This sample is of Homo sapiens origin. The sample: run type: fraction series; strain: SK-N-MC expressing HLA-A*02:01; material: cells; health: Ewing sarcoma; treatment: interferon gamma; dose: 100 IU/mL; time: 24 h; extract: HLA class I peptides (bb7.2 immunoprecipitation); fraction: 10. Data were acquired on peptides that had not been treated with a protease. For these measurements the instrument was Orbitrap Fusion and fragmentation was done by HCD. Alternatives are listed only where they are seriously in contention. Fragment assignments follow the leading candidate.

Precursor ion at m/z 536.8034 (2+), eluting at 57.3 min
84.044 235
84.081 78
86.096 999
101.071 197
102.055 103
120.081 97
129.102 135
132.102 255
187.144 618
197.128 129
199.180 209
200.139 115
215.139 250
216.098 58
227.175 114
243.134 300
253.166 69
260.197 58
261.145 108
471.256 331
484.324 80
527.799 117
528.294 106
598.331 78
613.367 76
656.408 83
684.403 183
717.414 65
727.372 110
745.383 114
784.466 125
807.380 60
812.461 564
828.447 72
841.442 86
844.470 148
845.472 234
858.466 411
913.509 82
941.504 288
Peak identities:
- y1, 132.102
- y2, 261.145
- y6, 745.383
- y7, 858.466
- b2, 215.139
- b4, 484.324
- b5, 613.367
- b6, 684.403
- b7, 812.461
- b8, 941.504
- b8^2, 471.256
- y2-H2O, 243.134
- y6-H2O, 727.372
- y7-NH3, 841.442
- b2-H2O, 197.128
- a2, 187.144
- a6, 656.408
- a7, 784.466
- a8, 913.509
- precursor-H2O^2, 527.799
- precursor-NH3^2, 528.294
- internal LL-CO, 199.180
- internal LL, 227.175
- immonium E-H2O, 84.044
- immonium L/I, 86.096
- immonium Q, 101.071
- immonium E, 102.055
Rank 1: TLLREAQEL 99%
PTMs: none
Share of listed intensity explained: 83%
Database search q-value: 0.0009
Protein's organism: Homo sapiens
Precursor neutral mass: 1071.592 Da
Order not fixed by the main ion series: T1-L2